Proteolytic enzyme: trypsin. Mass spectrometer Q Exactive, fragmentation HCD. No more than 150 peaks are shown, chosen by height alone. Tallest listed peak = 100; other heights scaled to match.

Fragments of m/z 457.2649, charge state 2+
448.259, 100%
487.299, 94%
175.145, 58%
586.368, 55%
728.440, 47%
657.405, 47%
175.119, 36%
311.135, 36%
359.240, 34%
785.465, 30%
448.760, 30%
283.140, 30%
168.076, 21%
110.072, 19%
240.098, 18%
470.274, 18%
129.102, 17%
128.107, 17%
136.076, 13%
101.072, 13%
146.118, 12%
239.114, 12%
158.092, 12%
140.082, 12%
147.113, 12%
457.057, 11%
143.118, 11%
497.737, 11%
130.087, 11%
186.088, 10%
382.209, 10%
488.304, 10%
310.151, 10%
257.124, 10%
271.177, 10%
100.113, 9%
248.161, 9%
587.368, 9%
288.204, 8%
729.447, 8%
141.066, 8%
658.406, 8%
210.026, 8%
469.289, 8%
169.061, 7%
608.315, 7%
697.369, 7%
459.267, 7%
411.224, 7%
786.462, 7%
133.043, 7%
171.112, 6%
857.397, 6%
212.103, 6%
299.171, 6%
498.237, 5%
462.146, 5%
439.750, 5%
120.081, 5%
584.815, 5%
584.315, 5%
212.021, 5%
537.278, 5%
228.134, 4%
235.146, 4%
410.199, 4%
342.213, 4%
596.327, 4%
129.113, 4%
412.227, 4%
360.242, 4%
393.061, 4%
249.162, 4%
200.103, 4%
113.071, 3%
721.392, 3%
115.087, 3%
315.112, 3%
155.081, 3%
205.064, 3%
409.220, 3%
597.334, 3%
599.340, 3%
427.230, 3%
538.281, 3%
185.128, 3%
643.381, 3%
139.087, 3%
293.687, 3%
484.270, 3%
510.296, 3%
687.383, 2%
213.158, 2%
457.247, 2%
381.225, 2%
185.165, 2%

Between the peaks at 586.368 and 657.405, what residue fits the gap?
Observed difference: 71.037. Matching residue: alanine (A). Residue mass: 71.037.

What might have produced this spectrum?
QGAAVQALR
Est. probability: 0.99

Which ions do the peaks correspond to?
101.072: a1
129.113: immonium R
143.118: AV-CO internal
158.092: a2
168.076: b2-H2O
169.061: b2-NH3
171.112: AV internal
175.119: y1
185.128: AL internal
186.088: b2
200.103: QA internal
228.134: VQ internal
239.114: b3-H2O
240.098: b3-NH3
257.124: b3
271.177: y2-NH3
288.204: y2
293.687: y5++
299.171: AVQ internal
310.151: b4-H2O
311.135: b4-NH3
342.213: y3-NH3
359.240: y3
360.242: y3 isotope
409.220: b5-H2O
410.199: b5-NH3
427.230: b5
448.259: precursor-H2O++
448.760: precursor-H2O++ isotope
469.289: y4-H2O
470.274: y4-NH3
487.299: y4
488.304: y4 isotope
537.278: b6-H2O
538.281: b6-H2O isotope
586.368: y5
587.368: y5 isotope
608.315: b7-H2O
657.405: y6
658.406: y6 isotope
728.440: y7
729.447: y7 isotope
785.465: y8
786.462: y8 isotope

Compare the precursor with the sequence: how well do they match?
Against the calculated m/z of 457.2643, the error is +1.2 ppm.

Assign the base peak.
The peak at m/z 448.259 belongs to precursor-H2O++, i.e. the whole peptide after loss of water.